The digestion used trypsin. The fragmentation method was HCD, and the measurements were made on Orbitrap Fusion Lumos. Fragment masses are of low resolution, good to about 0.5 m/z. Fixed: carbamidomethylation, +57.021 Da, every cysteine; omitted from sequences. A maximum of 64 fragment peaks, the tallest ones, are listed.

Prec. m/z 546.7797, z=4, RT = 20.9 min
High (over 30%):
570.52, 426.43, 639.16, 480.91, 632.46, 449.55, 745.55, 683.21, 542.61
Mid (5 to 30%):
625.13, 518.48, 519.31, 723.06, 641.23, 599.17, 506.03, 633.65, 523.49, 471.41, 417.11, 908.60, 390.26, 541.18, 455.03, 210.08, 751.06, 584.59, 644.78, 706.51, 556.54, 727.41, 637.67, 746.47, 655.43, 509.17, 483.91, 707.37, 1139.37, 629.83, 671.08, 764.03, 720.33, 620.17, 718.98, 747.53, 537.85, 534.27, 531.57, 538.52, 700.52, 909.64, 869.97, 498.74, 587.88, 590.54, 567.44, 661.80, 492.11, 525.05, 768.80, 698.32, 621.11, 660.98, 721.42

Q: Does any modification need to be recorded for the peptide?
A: None.

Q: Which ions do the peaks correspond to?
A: y3 (390.26) | b11^3+ (426.43) | b8^2+ (449.55) | y7^2+ (455.03) | b12^3+ (480.91) | b9^2+ (506.03) | b13^3+ or b5-17 (518.48) | y4 (519.31) | y8^2+ (523.49) | precursor-18^4+ (542.61) | b10^2+ (570.52) | y9^2+ (587.88) | b15^3+ (599.17) | b11-18^2+ (629.83) | y5 (632.46) | y5 isotope (633.65) | b11^2+ (639.16) | y10^2+ (644.78) | b17^3+ (671.08) | y17^3+ (683.21) | b12^2+ (720.33) | y6-18 (727.41) | y6 (745.55) | y6 isotope (746.47) | y7 (908.60) | y7 isotope (909.64)

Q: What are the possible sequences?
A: HGRLASCDIEHYLLEKSR - 0.99

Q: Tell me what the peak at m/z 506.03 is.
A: Assignment for m/z 506.03: b9^2+, i.e. the first 9 residues (HGRLASCDI), charge 2+.

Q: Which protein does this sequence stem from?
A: Myosin-4 (unc-54, P02566), residues 253 to 270.

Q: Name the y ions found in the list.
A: y3, y4, y5, y6, y7, y8, y9, y10 and y17.

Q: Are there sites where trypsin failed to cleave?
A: Missed after R3 and K16; count 2.